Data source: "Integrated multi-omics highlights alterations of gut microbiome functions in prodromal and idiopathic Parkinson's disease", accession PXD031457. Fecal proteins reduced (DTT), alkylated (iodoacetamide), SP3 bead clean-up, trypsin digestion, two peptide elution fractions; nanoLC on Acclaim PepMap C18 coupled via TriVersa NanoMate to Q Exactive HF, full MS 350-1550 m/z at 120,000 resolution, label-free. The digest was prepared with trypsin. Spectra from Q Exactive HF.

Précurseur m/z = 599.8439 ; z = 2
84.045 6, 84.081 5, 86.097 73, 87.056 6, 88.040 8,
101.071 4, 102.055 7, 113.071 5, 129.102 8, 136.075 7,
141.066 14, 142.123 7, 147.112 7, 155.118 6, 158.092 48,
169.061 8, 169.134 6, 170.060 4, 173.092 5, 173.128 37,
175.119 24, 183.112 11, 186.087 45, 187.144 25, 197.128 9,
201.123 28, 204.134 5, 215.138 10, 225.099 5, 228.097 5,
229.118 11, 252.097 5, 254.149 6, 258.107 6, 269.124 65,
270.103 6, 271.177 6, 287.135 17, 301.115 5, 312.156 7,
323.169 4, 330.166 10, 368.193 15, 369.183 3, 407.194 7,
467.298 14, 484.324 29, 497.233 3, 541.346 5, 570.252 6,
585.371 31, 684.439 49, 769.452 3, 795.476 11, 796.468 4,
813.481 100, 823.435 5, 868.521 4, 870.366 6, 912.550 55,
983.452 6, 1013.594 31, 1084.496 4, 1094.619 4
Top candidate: NATVEVTPVLR, 0.99
Elemental formula: C52H91N15O17; Calculated monoisotopic mass: 1197.6717 Da; Error: +1.3 ppm; Intensity explained: 78%; Bonds covered: 7 of 10; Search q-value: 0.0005
Explained peaks: 175.119 = y1 +R, 484.324 = y4 +PVL, 585.371 = y5 +T, 684.439 = y6 +V, 813.481 = y7 +E, 912.550 = y8 +V, 1013.594 = y9 +T, 186.087 = b2 +NA, 287.135 = b3 +T, 271.177 = y2-NH3, 467.298 = y4-NH3, 795.476 = y7-H2O, 169.061 = b2-NH3, 269.124 = b3-H2O, 368.193 = b4-H2O, 497.233 = b5-H2O, 87.056 = a1, 158.092 = a2, 169.134 = internal PV-CO, 173.092 = internal AT, 173.128 = internal TV-CO, 183.112 = internal TV-H2O, 197.128 = internal PV, 201.123 = internal TV, 229.118 = internal VE, 312.156 = internal TVE-H2O, 330.166 = internal TVE, 84.045 = imm(E-H2O), 86.097 = imm(L/I), 102.055 = imm(E)